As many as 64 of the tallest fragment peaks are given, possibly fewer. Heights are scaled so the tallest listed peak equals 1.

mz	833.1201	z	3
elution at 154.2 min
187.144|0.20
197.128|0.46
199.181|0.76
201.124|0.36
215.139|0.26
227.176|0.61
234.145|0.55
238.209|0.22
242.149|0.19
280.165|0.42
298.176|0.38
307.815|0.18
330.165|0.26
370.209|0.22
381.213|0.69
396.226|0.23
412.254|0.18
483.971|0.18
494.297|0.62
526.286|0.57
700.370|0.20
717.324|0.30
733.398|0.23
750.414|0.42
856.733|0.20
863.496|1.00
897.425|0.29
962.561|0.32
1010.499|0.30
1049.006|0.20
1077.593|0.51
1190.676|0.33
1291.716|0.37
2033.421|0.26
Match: IIIDNMFYPVTLDVLQQIFSK
Confidence in the match: 0.99
Modifications: none
Formula: C118H185N25O32S
Theoretical neutral mass: 2496.3338 Da
Backbone bonds with an ion: 12 of 20
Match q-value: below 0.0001
Observed mass: 2496.338 Da
Stretches of unproven order: I3-M6, F7-Y8, P9-V10, S20-K21
Fragment ions:
ion	m/z
internal-TL-CO	187.144
internal-PV	197.128
a2+	199.181
internal-VT	201.124
internal-TL	215.139
b2+	227.176
y2+	234.145
internal-LQ	242.149
internal-PVT-H2O	280.165
internal-PVT	298.176
internal-TLD	330.165
internal-LQQ	370.209
y3+	381.213
y4+	494.297
internal-PVTLD	526.286
b6+	700.370
y6+	750.414
y7+	863.496
y8+	962.561
b8+	1010.499
y9+	1077.593
y10+	1190.676
y11+	1291.716

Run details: The biological source of the sample is Dicentrarchus labrax. Conditions of this sample: material: liver; time: 85 days of feeding. The protease used was trypsin. The peptides were measured on Q Exactive.